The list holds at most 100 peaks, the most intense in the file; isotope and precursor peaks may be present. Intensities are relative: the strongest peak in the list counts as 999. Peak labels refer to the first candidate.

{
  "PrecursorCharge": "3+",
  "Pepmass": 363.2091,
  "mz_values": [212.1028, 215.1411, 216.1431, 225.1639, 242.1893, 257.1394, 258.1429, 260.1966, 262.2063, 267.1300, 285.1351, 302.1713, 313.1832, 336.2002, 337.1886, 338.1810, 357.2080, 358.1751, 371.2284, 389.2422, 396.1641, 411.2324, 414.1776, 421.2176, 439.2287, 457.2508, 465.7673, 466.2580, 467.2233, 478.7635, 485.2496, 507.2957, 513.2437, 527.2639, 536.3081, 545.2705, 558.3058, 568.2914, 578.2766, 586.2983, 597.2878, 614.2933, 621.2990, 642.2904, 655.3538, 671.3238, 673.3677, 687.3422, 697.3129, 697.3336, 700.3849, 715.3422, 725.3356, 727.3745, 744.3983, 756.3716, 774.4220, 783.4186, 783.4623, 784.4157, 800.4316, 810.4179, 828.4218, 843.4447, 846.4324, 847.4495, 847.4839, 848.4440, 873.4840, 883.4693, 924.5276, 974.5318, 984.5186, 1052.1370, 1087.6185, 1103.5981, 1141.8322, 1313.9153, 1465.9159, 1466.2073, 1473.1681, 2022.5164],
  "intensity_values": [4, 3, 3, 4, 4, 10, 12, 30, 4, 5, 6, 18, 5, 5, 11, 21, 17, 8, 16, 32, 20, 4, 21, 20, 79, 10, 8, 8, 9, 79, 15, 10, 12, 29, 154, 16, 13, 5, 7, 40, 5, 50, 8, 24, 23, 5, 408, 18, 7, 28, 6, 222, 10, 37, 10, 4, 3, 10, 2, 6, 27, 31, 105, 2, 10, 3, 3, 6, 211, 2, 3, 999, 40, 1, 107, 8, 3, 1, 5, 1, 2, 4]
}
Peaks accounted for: 260.1966 = y2, 389.2422 = y3, 536.3081 = y4, 673.3677 = y5, 337.1886 = y5 2+, 873.4840 = y6, 974.5318 = y7, 215.1411 = b2, 828.4218 = b6, 371.2284 = y3-H2O, 655.3538 = y5-H2O, 478.7635 = y7-H2O 2+, 810.4179 = b6-H2O, 800.4316 = a6, 357.2080 = precursor-H2O 3+, 1087.6185 = precursor, 257.1394 = int HF-CO, 285.1351 = int HF, 302.1713 = int TK[+72.0211], 338.1810 = int K[+72.0211]H, 396.1641 = int HFE-H2O, 414.1776 = int HFE, 421.2176 = int TK[+72.0211]H-H2O, 439.2287 = int TK[+72.0211]H, 485.2496 = int K[+72.0211]HF, 527.2639 = int HFEL, 586.2983 = int TK[+72.0211]HF, 614.2933 = int K[+72.0211]HFE
Leading candidate: ITK[+72.0211]HFELK, good
Elemental formula: C51H82N12O14 | Monoisotopic mass: 1086.6073 Da | Precursor error: -1.7 ppm | Protein match: GTP:AMP phosphotransferase AK3, mitochondrial (Ak3, Q9WTP7) | Protein positions: 27-34 | Taxon: Mus musculus | Residues whose order the peaks leave open: L7-K8

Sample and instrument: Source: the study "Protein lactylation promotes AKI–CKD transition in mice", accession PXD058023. Sample origin: Mus musculus. The enzyme used for digestion was trypsin. The instrument was timsTOF Pro. Peaks come from MaxQuant's processed lists, in which most multiply charged fragments are given as 1+.